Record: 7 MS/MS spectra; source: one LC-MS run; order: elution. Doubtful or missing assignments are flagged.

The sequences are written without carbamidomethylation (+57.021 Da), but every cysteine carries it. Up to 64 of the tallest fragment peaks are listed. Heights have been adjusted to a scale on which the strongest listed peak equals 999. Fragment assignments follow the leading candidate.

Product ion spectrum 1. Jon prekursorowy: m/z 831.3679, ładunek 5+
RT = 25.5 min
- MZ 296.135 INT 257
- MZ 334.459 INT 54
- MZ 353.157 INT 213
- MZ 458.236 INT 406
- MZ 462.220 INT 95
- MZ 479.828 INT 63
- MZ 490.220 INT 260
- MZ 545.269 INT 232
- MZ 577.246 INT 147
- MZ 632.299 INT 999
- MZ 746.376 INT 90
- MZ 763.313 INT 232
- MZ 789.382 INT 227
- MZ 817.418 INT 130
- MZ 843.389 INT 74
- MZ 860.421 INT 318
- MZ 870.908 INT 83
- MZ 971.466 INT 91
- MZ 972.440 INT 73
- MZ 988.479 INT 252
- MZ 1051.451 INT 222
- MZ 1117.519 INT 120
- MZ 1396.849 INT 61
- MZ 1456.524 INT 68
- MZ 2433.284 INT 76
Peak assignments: 458.236 -> y4; 545.269 -> y5 +S; 632.299 -> y6 +S; 988.479 -> y9 +Q(+0.98)AR; 1117.519 -> y10 +E; 296.135 -> b3 +ASH; 353.157 -> b4 +G; 490.220 -> b5 +H; 577.246 -> b6 +S; 763.313 -> b8 +AD; 462.220 -> a5
Candidate sequences:
  ASHGHSADSSRQSGTHHTESSSHGQAVSSHEQ(+0.98)ARSSPGER as its M+1 isotope, 75%

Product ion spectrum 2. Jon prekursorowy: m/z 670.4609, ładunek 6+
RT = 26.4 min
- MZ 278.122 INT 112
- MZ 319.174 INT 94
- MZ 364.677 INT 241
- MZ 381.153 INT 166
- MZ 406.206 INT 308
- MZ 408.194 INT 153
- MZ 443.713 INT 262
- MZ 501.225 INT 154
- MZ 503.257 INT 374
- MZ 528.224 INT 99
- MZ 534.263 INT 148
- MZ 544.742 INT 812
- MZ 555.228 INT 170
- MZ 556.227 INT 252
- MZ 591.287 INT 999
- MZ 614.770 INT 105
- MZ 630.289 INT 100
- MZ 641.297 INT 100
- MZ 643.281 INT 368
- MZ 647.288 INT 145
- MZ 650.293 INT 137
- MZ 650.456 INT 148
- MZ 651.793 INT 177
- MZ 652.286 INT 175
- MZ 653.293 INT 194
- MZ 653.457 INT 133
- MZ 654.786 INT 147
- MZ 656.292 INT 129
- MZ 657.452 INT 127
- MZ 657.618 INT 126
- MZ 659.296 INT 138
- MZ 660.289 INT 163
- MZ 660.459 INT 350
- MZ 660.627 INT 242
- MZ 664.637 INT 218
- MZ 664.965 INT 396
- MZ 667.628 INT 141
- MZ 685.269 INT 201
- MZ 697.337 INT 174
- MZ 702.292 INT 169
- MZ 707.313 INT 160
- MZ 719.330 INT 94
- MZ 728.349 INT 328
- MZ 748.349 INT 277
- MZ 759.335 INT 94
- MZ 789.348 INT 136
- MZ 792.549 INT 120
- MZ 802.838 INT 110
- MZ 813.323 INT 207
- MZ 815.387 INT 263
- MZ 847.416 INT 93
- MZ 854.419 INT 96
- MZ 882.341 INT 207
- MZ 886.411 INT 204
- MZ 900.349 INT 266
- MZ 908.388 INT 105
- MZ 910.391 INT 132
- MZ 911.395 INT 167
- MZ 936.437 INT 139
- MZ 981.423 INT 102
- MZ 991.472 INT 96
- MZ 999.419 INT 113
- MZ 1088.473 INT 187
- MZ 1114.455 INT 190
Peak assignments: 319.174 -> y3 +GSR; 406.206 -> y4 +S; 534.263 -> y5 +Q; 591.287 -> y6 +G; 728.349 -> y7 +H; 364.677 -> y7++; 815.387 -> y8 +S; 408.194 -> y8++; 886.411 -> y9 +A; 443.713 -> y9++; 501.225 -> y10++ +D; 1088.473 -> y11 +S; 544.742 -> y11++; 759.335 -> y15++; 702.292 -> b6; 555.228 -> b5-H2O; 278.122 -> b5-H2O++; 685.269 -> b6-NH3; 813.323 -> b7-NH3; 900.349 -> b8-NH3; 999.419 -> b9-NH3; 1114.455 -> b10-NH3; 707.313 -> b13-H2O++; 556.227 -> b5-H2O 13C
Candidate sequences:
  QGSYHEQSVDRSGHSGSHHSHTTSQ(+0.98)GRSDASHGQSGSR as its M+1 isotope, 70%
  QGSYHEQSVDRSGHSGSHHSHTTSQGRSDASHGQSGSR as its M+2 isotope, 15%
A deamidated peptide is hard to tell from a heavier isotope of the unmodified one.
Species: Homo sapiens

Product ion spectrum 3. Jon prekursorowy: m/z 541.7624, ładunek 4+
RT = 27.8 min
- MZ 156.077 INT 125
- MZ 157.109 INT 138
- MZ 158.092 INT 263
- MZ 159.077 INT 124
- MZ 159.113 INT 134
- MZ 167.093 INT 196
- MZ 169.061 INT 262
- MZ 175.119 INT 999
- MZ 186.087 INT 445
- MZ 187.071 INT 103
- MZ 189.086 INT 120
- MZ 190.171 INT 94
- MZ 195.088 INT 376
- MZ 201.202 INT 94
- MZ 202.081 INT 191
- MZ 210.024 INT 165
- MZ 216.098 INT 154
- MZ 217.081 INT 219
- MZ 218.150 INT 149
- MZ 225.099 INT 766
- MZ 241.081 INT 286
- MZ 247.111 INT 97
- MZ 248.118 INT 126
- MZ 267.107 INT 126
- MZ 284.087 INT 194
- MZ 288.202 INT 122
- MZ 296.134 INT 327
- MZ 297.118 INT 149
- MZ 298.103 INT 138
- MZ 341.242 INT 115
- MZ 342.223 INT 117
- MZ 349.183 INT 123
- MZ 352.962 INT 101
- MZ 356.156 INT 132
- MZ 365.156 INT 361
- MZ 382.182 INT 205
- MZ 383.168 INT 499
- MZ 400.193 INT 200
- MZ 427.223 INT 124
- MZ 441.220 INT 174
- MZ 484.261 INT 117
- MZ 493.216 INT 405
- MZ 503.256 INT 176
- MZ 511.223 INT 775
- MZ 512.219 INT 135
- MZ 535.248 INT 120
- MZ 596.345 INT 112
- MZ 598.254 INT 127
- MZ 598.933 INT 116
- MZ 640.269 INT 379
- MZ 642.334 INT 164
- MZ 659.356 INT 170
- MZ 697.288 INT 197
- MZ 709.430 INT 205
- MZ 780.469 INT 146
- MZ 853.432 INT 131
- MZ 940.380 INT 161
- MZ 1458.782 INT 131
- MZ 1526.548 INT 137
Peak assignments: 175.119 -> y1 +R; 659.356 -> y6; 853.432 -> y8 +GH; 427.223 -> y8++; 225.099 -> b2 +HS; 296.134 -> b3 +A; 383.168 -> b4 +S; 511.223 -> b5 +Q; 640.269 -> b6 +E; 697.288 -> b7 +G; 940.380 -> b9 +QD; 157.109 -> y1-H2O; 158.092 -> y1-NH3; 642.334 -> y6-NH3; 365.156 -> b4-H2O; 493.216 -> b5-H2O; 247.111 -> b5-H2O++; 512.219 -> b10-H2O++; 159.077 -> int(SA); 167.093 -> int(GH-CO); 169.061 -> int(EG-H2O); 186.087 -> int(GQ); 187.071 -> int(EG); 189.086 -> int(DT-CO); 195.088 -> int(GH); 216.098 -> int(SQ); 217.081 -> int(DT)
Candidate sequences:
  HSASQEGQDTIRGHPGSSRR as its M+1 isotope, 70%
  HSASQEGQ(+0.98)DTIRGHPGSSRR, 20%
A deamidated peptide is hard to tell from a heavier isotope of the unmodified one.
Species: Homo sapiens

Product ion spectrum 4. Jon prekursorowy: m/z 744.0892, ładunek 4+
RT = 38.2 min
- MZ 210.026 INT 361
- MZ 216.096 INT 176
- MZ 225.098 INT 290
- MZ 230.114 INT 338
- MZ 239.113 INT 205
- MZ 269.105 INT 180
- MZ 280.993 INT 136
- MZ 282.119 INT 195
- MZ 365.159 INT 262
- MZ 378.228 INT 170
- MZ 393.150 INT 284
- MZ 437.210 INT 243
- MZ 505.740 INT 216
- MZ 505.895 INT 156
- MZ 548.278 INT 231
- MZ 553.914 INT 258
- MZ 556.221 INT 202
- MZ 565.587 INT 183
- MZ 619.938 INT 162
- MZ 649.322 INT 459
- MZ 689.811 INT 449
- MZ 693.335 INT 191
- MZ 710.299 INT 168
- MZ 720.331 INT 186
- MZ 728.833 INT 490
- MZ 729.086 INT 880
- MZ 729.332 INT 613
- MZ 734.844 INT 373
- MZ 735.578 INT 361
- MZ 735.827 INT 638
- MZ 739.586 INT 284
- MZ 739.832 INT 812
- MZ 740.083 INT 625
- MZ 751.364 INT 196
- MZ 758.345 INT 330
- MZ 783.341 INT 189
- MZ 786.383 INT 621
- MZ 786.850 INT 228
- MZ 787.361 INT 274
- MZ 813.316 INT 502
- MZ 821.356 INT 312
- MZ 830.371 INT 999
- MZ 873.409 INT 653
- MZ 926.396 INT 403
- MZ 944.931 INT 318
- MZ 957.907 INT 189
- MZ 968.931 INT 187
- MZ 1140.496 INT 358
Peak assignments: 548.278 -> y5; 649.322 -> y6 +T; 786.383 -> y7 +H; 873.409 -> y8 +S; 437.210 -> y8++; 505.740 -> y9++ +H; 689.811 -> y13++; 758.345 -> y14++ +H; 505.895 -> y14+++; 786.850 -> y15++ +G; 830.371 -> y16++ +S; 553.914 -> y16+++; 821.356 -> y16-H2O++; 393.150 -> b4-H2O; 813.316 -> b7-H2O; 926.396 -> b8-H2O; 1140.496 -> b10-H2O; 739.586 -> precursor-H2O++++; 739.832 -> precursor-NH3++++; 216.096 -> int(SQ); 225.098 -> int(SH); 239.113 -> int(HT); 282.119 -> int(GSH); 740.083 -> precursor-NH3++++ 13C
Candidate sequences:
  Q(+0.98)GSHYEQLVDRSGHSGSHHSHTTSQGR, 60%
  QGSHYEQ(+0.98)LVDRSGHSGSHHSHTTSQGR, 15%
  QGSHYEQLVDRSGHSGSHHSHTTSQGR as its M+1 isotope, 10%
A deamidated peptide is hard to tell from a heavier isotope of the unmodified one.
Species: Homo sapiens

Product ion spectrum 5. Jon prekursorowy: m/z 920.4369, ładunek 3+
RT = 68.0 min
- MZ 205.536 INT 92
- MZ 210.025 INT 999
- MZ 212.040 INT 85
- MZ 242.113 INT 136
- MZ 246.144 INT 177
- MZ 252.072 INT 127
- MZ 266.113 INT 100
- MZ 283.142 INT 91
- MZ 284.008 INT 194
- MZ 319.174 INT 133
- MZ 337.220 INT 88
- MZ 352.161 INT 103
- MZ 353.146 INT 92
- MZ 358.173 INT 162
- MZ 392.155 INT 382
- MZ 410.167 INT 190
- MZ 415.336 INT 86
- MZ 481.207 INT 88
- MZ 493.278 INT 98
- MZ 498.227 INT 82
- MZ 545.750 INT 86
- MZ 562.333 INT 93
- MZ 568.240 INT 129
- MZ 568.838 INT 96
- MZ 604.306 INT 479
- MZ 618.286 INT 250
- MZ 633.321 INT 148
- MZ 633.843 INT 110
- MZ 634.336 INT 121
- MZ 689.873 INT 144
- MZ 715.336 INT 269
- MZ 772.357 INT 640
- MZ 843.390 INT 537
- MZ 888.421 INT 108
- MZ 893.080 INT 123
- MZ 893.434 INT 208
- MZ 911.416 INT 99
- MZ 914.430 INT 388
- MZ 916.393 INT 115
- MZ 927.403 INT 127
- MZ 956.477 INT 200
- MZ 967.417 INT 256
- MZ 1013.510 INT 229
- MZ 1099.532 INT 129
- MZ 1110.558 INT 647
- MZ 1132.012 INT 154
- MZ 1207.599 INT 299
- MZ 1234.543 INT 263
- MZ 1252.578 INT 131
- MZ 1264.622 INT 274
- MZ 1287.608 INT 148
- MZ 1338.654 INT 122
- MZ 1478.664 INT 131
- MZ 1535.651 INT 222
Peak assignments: 319.174 -> y3 +SGR; 618.286 -> y6 +P(+15.99)GE; 715.336 -> y7 +P; 358.173 -> y7++; 772.357 -> y8 +G; 843.390 -> y9 +A; 956.477 -> y10 +L; 1013.510 -> y11 +G; 1110.558 -> y12 +P; 1207.599 -> y13 +P; 604.306 -> y13++; 1264.622 -> y14 +G; 888.421 -> y19++; 1287.608 -> y28++; 283.142 -> b3 +QGP; 498.227 -> b6 +SGA; 266.113 -> b3-NH3; 352.161 -> b4-H2O; 353.146 -> b4-NH3; 410.167 -> b5-NH3; 481.207 -> b6-NH3; 568.240 -> b7-NH3; 967.417 -> b11-NH3; 1234.543 -> b14-NH3; 1535.651 -> b17-NH3; 914.430 -> precursor-H2O+++; 242.113 -> int(GPS); 493.278 -> int(PPGLAG)
Candidate sequences:
  QGPSGASGERGPP(+15.99)GPM(+15.99)GPPGLAGPP(+15.99)GESGR, 20%
  QGPSGASGERGPP(+15.99)GP(+15.99)MGPPGLAGPP(+15.99)GESGR, 15%
The doubt is over which residue is modified.

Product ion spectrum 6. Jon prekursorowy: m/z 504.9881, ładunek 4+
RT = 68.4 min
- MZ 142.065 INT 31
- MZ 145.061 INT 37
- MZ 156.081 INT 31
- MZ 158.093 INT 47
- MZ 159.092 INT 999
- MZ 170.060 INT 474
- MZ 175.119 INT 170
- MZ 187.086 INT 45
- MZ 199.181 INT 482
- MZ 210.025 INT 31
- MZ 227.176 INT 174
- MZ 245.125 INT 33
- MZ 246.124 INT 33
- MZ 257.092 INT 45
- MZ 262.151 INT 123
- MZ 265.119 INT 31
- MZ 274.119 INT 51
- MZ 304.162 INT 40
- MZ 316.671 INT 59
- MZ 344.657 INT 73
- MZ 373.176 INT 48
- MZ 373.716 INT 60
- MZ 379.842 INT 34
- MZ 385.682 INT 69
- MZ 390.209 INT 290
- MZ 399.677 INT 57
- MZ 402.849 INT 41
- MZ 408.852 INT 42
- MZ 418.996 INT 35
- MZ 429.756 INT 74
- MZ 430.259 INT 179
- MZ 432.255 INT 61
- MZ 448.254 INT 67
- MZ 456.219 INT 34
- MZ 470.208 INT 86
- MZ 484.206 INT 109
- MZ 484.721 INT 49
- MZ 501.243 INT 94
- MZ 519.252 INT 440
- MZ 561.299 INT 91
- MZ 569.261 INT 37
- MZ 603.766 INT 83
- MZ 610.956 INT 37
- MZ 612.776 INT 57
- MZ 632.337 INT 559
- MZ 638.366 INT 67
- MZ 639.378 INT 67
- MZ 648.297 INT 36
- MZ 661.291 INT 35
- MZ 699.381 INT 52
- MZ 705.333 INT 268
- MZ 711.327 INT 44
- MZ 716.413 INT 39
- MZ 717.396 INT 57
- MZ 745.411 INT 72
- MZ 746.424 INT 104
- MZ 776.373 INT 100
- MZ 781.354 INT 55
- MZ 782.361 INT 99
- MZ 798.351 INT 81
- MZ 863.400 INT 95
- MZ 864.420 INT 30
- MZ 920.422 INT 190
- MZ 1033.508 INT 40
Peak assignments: 175.119 -> y1 +R; 262.151 -> y2 +S; 390.209 -> y3 +Q; 519.252 -> y4 +E; 705.333 -> y5 +W; 776.373 -> y6 +A; 863.400 -> y7 +S; 920.422 -> y8 +G; 1033.508 -> y9 +L; 610.956 -> y17+++; 274.119 -> b2 +WS; 158.093 -> y1-NH3; 245.125 -> y2-NH3; 501.243 -> y4-H2O; 344.657 -> y5-NH3++; 484.206 -> b9-NH3++; 569.261 -> b11-NH3++; 612.776 -> b12-NH3++; 648.297 -> b13-NH3++; 246.124 -> a2; 145.061 -> int(SG); 159.092 -> imm. W
Candidate sequences:
  WSGSASR(+0.98)NHLGSAWEQSR, 60%
  WSGSASRN(+0.98)HLGSAWEQSR, 20%
  WSGSASRNHLGSAWEQSR as its M+1 isotope, 5%
Species: Homo sapiens

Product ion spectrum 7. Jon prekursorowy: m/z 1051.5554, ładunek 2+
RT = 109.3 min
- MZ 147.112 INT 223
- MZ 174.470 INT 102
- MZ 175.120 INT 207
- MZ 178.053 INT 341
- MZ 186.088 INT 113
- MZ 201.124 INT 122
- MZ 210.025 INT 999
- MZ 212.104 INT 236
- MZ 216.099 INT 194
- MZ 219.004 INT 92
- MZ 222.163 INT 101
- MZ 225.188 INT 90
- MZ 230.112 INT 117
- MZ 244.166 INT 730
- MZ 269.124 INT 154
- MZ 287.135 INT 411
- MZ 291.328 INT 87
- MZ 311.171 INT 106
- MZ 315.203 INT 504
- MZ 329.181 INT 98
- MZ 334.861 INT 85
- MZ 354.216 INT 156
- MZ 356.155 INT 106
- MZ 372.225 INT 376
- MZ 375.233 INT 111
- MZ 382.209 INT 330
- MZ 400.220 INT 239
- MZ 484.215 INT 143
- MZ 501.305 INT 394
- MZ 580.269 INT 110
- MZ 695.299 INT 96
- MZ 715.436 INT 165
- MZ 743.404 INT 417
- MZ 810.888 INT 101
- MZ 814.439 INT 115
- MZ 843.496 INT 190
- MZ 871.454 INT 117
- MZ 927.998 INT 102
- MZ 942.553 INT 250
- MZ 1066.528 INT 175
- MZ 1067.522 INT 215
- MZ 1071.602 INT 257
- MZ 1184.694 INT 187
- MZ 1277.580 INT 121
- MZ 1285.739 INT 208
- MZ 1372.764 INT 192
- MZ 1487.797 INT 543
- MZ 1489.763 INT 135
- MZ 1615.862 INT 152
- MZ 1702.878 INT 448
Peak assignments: 147.112 -> y1 +K; 244.166 -> y2 +P; 315.203 -> y3 +A; 501.305 -> y5 +SV; 715.436 -> y7 +TL; 843.496 -> y8 +Q; 942.553 -> y9 +V; 1071.602 -> y10 +E; 1184.694 -> y11 +L; 1285.739 -> y12 +T; 1372.764 -> y13 +S; 1487.797 -> y14 +N(+0.98); 1615.862 -> y15 +Q; 1702.878 -> y16 +S; 230.112 -> b3 +GTA; 287.135 -> b4 +G; 400.220 -> b5 +L; 927.998 -> y18-H2O++; 212.104 -> b3-H2O; 269.124 -> b4-H2O; 382.209 -> b5-H2O; 372.225 -> a5; 201.124 -> int(LS); 216.099 -> int(SQ); 311.171 -> int(LSQ-H2O); 329.181 -> int(LSQ)
Candidate sequences:
  GTAGLSQN(+0.98)STLEVQTLSVAPK, 98%
Modified residues: deamidation on N8; Species: Homo sapiens

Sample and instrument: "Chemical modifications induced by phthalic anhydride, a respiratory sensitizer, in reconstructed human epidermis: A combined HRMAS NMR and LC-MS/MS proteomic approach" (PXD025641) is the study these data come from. The sample originates from Homo sapiens. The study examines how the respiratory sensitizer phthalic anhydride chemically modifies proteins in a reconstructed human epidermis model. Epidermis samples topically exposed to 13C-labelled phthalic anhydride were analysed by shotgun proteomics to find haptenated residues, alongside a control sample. Proteins precipitated with ammonium acetate in methanol, reduced with DTT, alkylated with iodoacetamide, trypsin digested; C18 nanoLC (160 min gradient), Orbitrap with HCD fragmentation, data-dependent MS/MS. Sample conditions: material: reconstructed human epidermis; treatment: phthalic anhydride (13C). Protein digestion was performed with trypsin. The instrument was Q Exactive HF.